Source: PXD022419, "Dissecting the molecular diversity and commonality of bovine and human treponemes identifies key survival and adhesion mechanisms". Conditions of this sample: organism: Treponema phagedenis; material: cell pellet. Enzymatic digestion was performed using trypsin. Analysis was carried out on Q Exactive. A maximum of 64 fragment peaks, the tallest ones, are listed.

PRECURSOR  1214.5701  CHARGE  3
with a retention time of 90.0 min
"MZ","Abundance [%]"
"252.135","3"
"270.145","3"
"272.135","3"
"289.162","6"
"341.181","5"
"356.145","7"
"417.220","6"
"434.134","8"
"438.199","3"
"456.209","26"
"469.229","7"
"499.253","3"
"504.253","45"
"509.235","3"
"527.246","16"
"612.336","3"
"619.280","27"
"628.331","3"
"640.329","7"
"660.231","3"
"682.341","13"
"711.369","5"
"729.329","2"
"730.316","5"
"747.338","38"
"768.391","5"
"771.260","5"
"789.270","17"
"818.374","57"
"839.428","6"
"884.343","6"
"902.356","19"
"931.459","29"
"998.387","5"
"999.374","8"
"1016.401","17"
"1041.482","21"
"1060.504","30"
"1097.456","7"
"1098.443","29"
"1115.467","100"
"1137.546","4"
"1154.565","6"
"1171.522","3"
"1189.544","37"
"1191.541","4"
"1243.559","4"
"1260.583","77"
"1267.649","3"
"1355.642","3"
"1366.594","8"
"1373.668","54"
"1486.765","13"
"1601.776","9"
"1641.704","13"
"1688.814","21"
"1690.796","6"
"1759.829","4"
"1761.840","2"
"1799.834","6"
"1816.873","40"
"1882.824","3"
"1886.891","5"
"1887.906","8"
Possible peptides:
1) TGC(cam)DPEELNVPTAADALAGASDIIAEEIAQDSQNR (99%)
Mods: carbamidomethylation on C3
Chemical formula: C149H241N43O61S
Theoretical neutral mass: 3640.6799 Da
Share of listed intensity explained: 88%
Protein: RNA-binding transcriptional accessory protein (FUT82_00330, A0A0B7GXM5)
Neutral mass: 3640.688 Da
Marked peaks: y2+ +NR at 289.162, y3+ +Q at 417.220, y4+ +S at 504.253, y5+ +D at 619.280, y6+ +Q at 747.338, y7+ +A at 818.374, y8+ +I at 931.459, y9+ +E at 1060.504, y10+ +E at 1189.544, y11+ +A at 1260.583, y12+ +I at 1373.668, y14+ +DI at 1601.776, y15+ +S at 1688.814, y17+ +GA at 1816.873, y18+ +A at 1887.906, b4+ at 434.134, b6+ +PE at 660.231, b7+ +E at 789.270, b8+ +L at 902.356, b9+ +N at 1016.401, b10+ +V at 1115.467, b16+ at 1641.704, y2-NH3+ at 272.135, y6-H2O+ at 729.329, y6-NH3+ at 730.316, y11-NH3+ at 1243.559, y17-NH3+ at 1799.834, b7-H2O+ at 771.260, b8-H2O+ at 884.343, b9-H2O+ at 998.387, b9-NH3+ at 999.374, b10-H2O+ at 1097.456, b10-NH3+ at 1098.443, b13-H2O+ at 1366.594, PTA-H2O internal at 252.135, PTA internal at 270.145, PTAA internal at 341.181, PEE internal at 356.145, PTAAD internal at 456.209, PEEL internal at 469.229, PTAADA internal at 527.246, PEELNV internal at 682.341